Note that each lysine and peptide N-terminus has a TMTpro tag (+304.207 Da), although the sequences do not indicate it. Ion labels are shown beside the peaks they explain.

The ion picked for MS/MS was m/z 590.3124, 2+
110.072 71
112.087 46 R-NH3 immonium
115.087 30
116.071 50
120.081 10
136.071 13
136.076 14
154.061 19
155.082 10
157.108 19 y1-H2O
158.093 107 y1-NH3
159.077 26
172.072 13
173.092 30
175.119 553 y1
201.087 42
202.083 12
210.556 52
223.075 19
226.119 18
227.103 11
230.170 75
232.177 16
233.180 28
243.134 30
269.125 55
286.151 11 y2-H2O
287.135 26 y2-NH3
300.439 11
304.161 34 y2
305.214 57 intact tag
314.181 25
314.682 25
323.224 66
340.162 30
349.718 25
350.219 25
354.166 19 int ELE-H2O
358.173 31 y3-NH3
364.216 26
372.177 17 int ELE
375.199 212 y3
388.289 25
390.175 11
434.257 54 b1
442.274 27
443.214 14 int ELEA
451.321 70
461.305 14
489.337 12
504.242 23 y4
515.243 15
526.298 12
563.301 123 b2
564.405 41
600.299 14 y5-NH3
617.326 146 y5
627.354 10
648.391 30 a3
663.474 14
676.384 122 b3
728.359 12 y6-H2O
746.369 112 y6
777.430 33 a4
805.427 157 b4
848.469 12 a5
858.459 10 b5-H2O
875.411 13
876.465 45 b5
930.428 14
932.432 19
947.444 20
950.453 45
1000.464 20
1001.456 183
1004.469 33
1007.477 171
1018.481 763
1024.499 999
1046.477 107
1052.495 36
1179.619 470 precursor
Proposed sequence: EELEAER, leaning
Neutral mass: 1178.610 Da

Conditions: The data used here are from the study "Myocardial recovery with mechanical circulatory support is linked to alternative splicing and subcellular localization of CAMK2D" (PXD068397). In terms of species, the sample is from Homo sapiens. Digestion of the proteins employed trypsin. Spectra from Q Exactive HF-X. Note that fragments of known charge are reported as if singly charged.